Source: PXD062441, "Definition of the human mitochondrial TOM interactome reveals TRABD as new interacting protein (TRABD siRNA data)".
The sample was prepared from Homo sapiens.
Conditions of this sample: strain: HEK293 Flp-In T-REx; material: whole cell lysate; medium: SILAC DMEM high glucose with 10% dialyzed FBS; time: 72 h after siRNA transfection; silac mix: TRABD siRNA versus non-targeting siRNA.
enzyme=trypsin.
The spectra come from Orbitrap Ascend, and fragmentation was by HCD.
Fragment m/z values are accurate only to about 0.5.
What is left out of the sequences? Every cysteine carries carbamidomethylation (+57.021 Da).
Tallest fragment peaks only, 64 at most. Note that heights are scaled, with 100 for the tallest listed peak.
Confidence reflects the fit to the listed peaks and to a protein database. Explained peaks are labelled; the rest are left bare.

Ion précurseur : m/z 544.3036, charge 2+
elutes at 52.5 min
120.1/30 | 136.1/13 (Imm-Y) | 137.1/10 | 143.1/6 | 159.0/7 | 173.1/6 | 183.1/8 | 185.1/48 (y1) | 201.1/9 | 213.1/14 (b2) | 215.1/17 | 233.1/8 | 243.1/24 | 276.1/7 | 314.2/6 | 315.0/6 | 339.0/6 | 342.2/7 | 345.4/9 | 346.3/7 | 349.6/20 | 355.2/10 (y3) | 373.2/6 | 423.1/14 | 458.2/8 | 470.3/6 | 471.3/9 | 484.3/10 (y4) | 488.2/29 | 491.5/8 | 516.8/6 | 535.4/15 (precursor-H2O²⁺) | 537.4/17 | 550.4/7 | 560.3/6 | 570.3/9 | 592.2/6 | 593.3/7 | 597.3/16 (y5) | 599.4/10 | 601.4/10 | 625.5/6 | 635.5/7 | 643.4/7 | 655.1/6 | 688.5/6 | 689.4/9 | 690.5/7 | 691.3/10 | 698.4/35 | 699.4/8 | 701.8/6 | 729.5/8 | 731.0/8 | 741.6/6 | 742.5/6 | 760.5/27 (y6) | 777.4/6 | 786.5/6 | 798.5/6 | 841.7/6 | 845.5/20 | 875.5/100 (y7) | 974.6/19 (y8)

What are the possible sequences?
* LVDYLEGIR[Label:13C(6)15N(4)] [99%]

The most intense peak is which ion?
The peak at m/z 875.5 belongs to y7, i.e. the last 7 residues (DYLEGIR), charge 1+.